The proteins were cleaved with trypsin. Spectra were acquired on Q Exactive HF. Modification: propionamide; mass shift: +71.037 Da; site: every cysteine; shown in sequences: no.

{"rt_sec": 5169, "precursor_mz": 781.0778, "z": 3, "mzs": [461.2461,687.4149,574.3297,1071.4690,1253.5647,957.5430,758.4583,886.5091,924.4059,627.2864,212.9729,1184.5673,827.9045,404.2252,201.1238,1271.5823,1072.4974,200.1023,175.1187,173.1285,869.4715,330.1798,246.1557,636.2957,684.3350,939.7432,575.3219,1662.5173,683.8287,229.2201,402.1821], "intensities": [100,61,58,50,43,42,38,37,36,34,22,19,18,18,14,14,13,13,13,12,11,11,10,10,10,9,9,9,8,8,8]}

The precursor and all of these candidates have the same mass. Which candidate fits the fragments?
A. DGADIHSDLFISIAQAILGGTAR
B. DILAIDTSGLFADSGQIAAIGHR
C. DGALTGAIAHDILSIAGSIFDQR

A, DGADIHSDLFISIAQAILGGTAR.

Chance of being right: 99%
Identified fragments:
461.2461	y5
687.4149	y7
574.3297	y6
1071.4690	b10
1253.5647	b12-H2O
957.5430	y10
758.4583	y8
886.5091	y9
924.4059	b9
627.2864	b12-H2O 2+
1184.5673	b11
827.9045	b16 2+
404.2252	y4
201.1238	internal-IS
1271.5823	b12
200.1023	internal-AQ
175.1187	y1
173.1285	internal-IS-CO
330.1798	y3-NH3
246.1557	y2
636.2957	b12 2+
684.3350	b13-H2O 2+ 13C
683.8287	b13-H2O 2+